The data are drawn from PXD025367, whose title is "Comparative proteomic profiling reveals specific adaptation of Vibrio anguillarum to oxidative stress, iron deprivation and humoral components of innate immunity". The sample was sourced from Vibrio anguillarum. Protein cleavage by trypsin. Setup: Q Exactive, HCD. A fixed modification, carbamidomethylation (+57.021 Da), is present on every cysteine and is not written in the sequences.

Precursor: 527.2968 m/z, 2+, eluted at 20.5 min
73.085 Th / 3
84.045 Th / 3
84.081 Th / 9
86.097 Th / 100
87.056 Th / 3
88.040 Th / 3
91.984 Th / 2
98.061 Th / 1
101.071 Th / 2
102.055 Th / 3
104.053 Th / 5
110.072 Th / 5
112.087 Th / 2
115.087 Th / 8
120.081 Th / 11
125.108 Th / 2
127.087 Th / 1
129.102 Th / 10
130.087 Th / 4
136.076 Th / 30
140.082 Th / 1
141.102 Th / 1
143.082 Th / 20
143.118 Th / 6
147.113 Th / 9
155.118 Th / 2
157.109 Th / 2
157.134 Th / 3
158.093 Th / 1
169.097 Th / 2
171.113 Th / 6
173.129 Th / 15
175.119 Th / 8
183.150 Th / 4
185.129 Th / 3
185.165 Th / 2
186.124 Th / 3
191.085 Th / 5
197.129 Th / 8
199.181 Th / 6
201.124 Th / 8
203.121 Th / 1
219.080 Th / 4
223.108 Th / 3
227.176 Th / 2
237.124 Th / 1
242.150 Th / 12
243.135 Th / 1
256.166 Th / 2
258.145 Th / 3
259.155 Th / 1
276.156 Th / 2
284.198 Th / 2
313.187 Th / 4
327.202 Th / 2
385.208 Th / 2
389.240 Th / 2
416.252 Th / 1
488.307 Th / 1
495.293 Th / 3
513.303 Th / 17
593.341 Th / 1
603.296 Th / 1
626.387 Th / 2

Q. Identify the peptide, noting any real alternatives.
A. LSYTTVLEK (secure)

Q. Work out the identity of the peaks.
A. imm(E-H2O) (84.045) | imm(K-NH3) (84.081) | imm(L/I) (86.097) | imm(E) (102.055) | y1-H2O (129.102) | y1-NH3 (130.087) | imm(Y) (136.076) | y1 (147.113) | a2 (173.129) | b2 (201.124) | internal LE (243.135) | y2-H2O (258.145) | y2 (276.156) | y3 (389.240) | y4 (488.307)
Apparently also in the isolation window: AAVALIPPTAK (2+, m/z 526.33): b2 (143.082) | b3 (242.150) | b4 (313.187) | y4 (416.252) | y5 (513.303) | y6 (626.387)